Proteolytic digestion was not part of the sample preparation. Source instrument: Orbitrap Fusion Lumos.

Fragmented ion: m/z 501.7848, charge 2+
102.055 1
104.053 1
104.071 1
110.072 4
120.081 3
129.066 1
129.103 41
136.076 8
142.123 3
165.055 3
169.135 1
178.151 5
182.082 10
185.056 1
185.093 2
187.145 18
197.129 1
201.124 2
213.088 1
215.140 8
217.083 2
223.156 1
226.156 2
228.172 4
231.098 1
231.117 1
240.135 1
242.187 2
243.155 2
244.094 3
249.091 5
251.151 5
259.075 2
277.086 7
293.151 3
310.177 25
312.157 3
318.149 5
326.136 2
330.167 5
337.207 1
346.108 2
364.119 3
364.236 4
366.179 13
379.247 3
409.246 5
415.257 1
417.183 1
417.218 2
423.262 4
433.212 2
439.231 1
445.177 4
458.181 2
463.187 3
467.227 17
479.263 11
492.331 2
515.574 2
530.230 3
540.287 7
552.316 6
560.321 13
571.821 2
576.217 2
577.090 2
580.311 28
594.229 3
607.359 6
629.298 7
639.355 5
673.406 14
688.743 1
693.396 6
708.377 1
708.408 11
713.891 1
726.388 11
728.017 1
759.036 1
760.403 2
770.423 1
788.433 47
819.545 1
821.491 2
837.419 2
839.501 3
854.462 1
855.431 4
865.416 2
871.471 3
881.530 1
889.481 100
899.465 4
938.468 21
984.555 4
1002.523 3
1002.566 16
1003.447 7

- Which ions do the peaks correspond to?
  - 182.082: y1
- 310.177: y2
- 423.262: y3
- 560.321: y4
- 673.406: y5
- 337.207: y5^2
- 788.433: y6
- 889.481: y7
- 215.140: b2
- 330.167: b3
- 580.311: b5
- 693.396: b6
- 821.491: b7
- 293.151: y2-NH3
- 770.423: y6-H2O
- 871.471: y7-H2O
- 197.129: b2-H2O
- 312.157: b3-H2O
- 187.145: a2
- 552.316: a5
- 1002.566: p
- 217.083: internal TD
- 223.156: internal IH-CO
- 242.187: internal IK
- 251.151: internal IH
- 364.236: internal IHI
- 366.179: internal DIH
- 379.247: internal HIK
- 467.227: internal TDIH
- 479.263: internal DIHI
- 492.331: internal IHIK
- 110.072: imm(H)
- 136.076: imm(Y)

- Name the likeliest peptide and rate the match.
  ITDIHIKY (99%)
Another precursor seems to contribute: M(ox)ESVMVKY/2 at m/z 501.74, with b2 277.086, b3 364.119, y3 409.246, b4 463.187, y4 540.287, b5 594.229, y5 639.355, y6 726.388, y7 855.431